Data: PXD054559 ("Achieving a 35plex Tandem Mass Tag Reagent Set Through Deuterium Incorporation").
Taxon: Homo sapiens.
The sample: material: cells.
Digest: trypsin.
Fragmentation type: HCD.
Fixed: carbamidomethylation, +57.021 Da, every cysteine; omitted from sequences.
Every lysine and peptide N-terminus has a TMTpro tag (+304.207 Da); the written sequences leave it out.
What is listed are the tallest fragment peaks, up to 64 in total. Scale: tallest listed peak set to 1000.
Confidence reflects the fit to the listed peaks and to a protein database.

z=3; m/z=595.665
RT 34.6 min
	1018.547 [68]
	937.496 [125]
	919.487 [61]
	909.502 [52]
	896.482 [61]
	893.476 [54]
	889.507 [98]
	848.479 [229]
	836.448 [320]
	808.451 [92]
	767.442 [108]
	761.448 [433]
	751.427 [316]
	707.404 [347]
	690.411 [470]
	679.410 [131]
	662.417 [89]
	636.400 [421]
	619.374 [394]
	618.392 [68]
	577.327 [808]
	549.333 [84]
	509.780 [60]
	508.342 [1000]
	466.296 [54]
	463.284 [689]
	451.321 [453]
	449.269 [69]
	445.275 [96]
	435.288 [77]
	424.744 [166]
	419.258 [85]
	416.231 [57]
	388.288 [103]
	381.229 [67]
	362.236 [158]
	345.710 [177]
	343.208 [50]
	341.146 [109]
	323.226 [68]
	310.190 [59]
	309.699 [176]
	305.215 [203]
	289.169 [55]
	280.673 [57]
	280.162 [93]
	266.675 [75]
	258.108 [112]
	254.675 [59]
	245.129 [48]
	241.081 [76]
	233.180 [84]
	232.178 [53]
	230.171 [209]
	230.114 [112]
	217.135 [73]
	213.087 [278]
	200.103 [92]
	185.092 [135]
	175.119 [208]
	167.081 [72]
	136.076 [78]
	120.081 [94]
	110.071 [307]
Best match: GSQLAQEMQGK
Chance of being right: 99%
Monoisotopic mass: 1783.9748 Da
Backbone bonds with an ion: 10 of 10
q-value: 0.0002
Source protein: Fanconi anemia core complex-associated protein 24 (FAAP24, Q9BTP7)
Position in protein: 27-37
Measured neutral mass: 1783.973 Da
Order not fixed by the main ion series: none
Fragment matches: 200.103 -> int(AQ), 230.114 -> int(QE-CO), 254.675 -> y2 2+, 258.108 -> int(QE), 305.215 -> cleaved tag, 310.190 -> y3-NH3 2+, 362.236 -> b1, 449.269 -> b2, 451.321 -> y1, 508.342 -> y2, 549.333 -> a3, 577.327 -> b3, 618.392 -> y3-H2O, 619.374 -> y3-NH3, 636.400 -> y3, 662.417 -> a4, 690.411 -> b4, 761.448 -> b5, 767.442 -> y4, 889.507 -> b6, 896.482 -> y5, 1018.547 -> b7